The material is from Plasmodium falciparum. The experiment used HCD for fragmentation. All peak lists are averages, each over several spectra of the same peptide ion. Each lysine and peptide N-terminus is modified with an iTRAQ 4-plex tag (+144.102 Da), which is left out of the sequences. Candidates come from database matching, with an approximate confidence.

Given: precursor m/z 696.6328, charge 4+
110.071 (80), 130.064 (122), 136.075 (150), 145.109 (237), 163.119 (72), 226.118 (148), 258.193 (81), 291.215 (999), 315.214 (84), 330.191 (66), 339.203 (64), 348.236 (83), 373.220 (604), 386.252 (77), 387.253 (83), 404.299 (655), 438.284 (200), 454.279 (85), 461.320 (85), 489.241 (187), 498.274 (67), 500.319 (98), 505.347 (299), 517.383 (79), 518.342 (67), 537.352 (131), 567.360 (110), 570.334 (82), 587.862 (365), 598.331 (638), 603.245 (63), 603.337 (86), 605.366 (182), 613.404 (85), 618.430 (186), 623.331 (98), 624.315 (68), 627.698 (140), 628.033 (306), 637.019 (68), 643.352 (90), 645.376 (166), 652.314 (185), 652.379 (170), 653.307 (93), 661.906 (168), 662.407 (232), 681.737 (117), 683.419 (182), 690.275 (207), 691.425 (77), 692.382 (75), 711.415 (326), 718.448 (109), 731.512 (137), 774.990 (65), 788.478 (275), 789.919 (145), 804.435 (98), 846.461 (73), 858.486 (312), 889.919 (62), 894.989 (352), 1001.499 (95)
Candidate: LDPQIFHPLSSDDKNPWTLK
Est. probability: 0.99
Modifications: only the fixed ones | Theoretical neutral mass: 2782.5019 Da | Share of listed intensity explained: 60% | Cleavages seen: 15 of 19 | Stretches of unproven order: P3-Q4, S10-D12, K14-N15
Labelled peaks: 110.07 imm. H, 145.11 cleaved tag, 226.12 int(PQ), 258.19 b1, 291.22 y1, 339.20 int(PQI), 373.22 b2, 387.25 int(KN), 404.30 y2, 498.27 b7^2, 505.35 y3, 570.33 a4, 587.86 y7^2, 598.33 b4, 603.34 b9^2, 623.33 int(PQIFH), 645.38 y8^2, 683.42 a5, 691.43 y4, 692.38 parent-NH3^4, 711.42 b5, 788.48 y5, 789.92 y11^2, 804.44 y18^3, 846.46 y12^2, 858.49 b6, 894.99 y13^2